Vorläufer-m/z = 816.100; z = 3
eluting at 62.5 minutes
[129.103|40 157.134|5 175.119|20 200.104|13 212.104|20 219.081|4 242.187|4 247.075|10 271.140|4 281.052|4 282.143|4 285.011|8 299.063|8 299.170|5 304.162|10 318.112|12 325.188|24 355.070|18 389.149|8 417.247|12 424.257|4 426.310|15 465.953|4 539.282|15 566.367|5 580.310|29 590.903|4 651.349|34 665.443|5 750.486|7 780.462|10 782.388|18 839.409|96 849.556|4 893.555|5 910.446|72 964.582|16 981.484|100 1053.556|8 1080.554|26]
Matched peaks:
175.119	y_1 +R
304.162	y_2 +E
417.247	y_3 +I
580.310	y_4 +Y
651.349	y_5 +A
782.388	y_6 +M
839.409	y_7 +G
910.446	y_8 +A
981.484	y_9 +A
1080.554	y_10 +V
426.310	b_4
750.486	b_7 +PNL
849.556	b_8 +V
964.582	b_9 +D
282.143	y_4-NH3++
157.134	a_2
200.104	int AAG
212.104	int PN
219.081	int DM-CO
242.187	int LK
247.075	int DM
299.170	int VAAG
318.112	int DMA
325.188	int LPN
389.149	int DMAA
424.257	int PNLV
539.282	int PNLVD
Leading candidate: ALKLPNLVDMAAQ[+0.9840]VAAGMAYIER, probability 0.90; else ALKLPNLVDMAAQVAAGMAYIER at M+1, probability 0.10
The 1 Da shift has two readings: isotope or deamidation.
Formula: C108H180N28O32S2 | Bond coverage: 14 of 22 | Protein match: Tyrosine-protein kinase Fyn (FYN, P06241) | Precursor neutral mass: 2445.278 Da | Order not fixed by the main ion series: A1-L4, P5-L7, M10-Q13

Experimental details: The sample was sourced from Homo sapiens. enzyme=trypsin. Fragmentation technique: HCD.